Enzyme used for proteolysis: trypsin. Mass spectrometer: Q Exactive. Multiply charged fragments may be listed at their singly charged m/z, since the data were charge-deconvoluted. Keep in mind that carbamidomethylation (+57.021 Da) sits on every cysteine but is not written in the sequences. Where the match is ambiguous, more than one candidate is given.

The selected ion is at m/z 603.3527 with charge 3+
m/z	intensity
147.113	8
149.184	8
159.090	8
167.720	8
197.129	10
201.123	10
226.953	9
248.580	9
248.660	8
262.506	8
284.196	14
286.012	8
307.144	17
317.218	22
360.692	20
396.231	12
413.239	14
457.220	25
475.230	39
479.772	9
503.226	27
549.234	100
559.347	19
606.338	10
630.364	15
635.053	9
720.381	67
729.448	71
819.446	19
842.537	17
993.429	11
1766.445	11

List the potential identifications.
LIHNQNVFLGLIEIGK
Conf.: firm, 99%

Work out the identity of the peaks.
729.448 = y7, 720.381 = b6, 317.218 = y3, 360.692 = b6++, 559.347 = y5, 819.446 = b7, 842.537 = y8, 413.239 = internal-GLIE, 284.196 = internal-LGL, 606.338 = b5, 147.113 = y1

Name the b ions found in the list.
b5, b6 and b7.